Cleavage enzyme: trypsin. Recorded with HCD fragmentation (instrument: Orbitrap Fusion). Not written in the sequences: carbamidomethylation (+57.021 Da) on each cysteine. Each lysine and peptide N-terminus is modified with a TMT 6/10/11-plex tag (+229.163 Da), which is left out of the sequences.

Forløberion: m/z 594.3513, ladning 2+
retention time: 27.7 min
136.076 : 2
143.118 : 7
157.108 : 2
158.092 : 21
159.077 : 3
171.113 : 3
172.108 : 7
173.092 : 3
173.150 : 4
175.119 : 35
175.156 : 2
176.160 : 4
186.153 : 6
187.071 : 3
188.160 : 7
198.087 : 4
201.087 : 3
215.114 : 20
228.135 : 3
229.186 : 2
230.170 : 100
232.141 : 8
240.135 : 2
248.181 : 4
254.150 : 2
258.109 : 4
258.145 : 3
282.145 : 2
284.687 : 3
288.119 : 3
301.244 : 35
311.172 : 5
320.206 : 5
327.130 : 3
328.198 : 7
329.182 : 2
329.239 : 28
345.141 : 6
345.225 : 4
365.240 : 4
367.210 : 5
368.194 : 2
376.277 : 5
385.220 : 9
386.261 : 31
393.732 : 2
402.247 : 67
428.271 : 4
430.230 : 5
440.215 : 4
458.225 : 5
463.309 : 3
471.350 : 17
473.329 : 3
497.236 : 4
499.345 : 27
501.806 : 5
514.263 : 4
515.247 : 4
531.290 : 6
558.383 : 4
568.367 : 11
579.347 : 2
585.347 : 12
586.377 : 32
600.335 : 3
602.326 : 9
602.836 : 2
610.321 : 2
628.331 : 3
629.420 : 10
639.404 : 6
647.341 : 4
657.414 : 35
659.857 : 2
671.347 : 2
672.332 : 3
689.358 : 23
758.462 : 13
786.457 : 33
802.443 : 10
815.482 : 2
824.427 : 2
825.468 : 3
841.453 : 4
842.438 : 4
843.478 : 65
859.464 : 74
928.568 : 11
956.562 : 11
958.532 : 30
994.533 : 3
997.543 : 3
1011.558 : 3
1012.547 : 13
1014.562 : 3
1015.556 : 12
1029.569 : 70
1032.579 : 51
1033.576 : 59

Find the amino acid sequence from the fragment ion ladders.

Neutral mass 1186.688 Da (precursor m/z 594.3513, 2+).

Stepping through the y ions from the C-terminus, beginning from water plus a proton (19.018):
y1 175.119: +156.101 = R
y2 232.141: +57.022 = G
y3 345.225: +113.084 = L/I
y4 402.247: +57.022 = G
y5 531.290: +129.043 = E
y6 602.326: +71.036 = A
y7 689.358: +87.032 = S
y8 802.443: +113.085 = L/I
y9 859.464: +57.021 = G
What remains between the final y ion and the whole peptide (MH+)? 328.23 = V with the terminal +229.16

b-ion ladder, read starting at the N-terminus, from a single proton (1.007):
b1 329.239: +328.232 = V with the terminal +229.16
b2 386.261: +57.022 = G
b3 499.345: +113.084 = L/I
b4 586.377: +87.032 = S
b5 657.414: +71.037 = A
b6 786.457: +129.043 = E
b7 843.478: +57.021 = G
b8 956.562: +113.084 = L/I
From the last b ion to the whole peptide (MH+, less water): 213.12 = a gap that could be G + R, or N + V

We match the spectrum to VGISAEGLGR, calculated mass 1186.687 Da. Caveat: nothing in these steps tells L from I.

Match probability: 99%
Labelled peaks:
- 143.12: internal GI-CO
- 157.11: y1-H2O
- 158.09: y1-NH3
- 159.08: internal SA
- 171.11: internal GI
- 173.09: internal AE-CO
- 175.12: y1
- 187.07: internal EG
- 201.09: internal AE
- 215.11: y2-NH3
- 228.14: internal GLG
- 230.17: intact tag
- 232.14: y2
- 240.14: internal GIS-H2O
- 258.11: internal AEG
- 258.15: internal GIS
- 288.12: internal SAE
- 301.24: a1
- 328.20: y3-NH3
- 329.18: internal GISA
- 329.24: b1
- 345.14: internal SAEG
- 345.23: y3
- 385.22: y4-NH3
- 386.26: b2
- 402.25: y4
- 471.35: a3
- 499.35: b3
- 514.26: y5-NH3
- 531.29: y5
- 558.38: a4
- 568.37: b4-H2O
- 585.35: p-H2O 2+
- 586.38: b4
- 602.33: y6
- 629.42: a5
- 639.40: b5-H2O
- 657.41: b5
- 671.35: y7-H2O
- 672.33: y7-NH3
- 689.36: y7
- 758.46: a6
- 786.46: b6
- 802.44: y8
- 815.48: a7
- 825.47: b7-H2O
- 841.45: y9-H2O
- 842.44: y9-NH3
- 843.48: b7
- 859.46: y9
- 928.57: a8
- 956.56: b8